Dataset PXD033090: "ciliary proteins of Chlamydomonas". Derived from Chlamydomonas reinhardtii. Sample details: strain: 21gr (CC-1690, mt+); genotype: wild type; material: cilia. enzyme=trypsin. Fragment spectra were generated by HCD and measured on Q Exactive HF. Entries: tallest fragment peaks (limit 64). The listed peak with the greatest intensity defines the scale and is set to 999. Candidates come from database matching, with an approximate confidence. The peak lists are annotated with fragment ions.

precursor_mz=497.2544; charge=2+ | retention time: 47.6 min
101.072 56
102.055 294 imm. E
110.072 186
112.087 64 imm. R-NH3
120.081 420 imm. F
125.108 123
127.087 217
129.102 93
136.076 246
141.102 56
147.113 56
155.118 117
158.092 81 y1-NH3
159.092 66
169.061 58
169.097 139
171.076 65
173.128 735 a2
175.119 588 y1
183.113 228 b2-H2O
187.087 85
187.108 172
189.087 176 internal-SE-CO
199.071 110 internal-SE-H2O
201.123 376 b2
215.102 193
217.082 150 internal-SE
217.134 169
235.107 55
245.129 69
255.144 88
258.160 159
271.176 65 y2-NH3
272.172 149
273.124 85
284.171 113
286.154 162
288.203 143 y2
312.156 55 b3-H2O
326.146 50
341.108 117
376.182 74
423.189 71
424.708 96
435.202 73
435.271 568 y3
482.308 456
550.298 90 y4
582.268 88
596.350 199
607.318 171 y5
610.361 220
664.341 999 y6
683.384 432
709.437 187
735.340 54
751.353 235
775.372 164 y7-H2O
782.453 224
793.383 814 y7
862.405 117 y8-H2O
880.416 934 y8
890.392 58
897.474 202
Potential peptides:
1. LSEGGDFLR | secure, 99%
PTMs: none | Calculated mass: 992.4927 Da | Mass error: +1.5 ppm | Backbone bonds with an ion: 8 of 8 | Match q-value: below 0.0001 | Source protein: AAA+ ATPase domain-containing protein (CHLRE_16g685450v5, A0A2K3CUR8) | Residues: 3187-3195 | Organism: Chlamydomonas reinhardtii | Measured neutral mass: 992.494 Da | Residues whose order the peaks leave open: none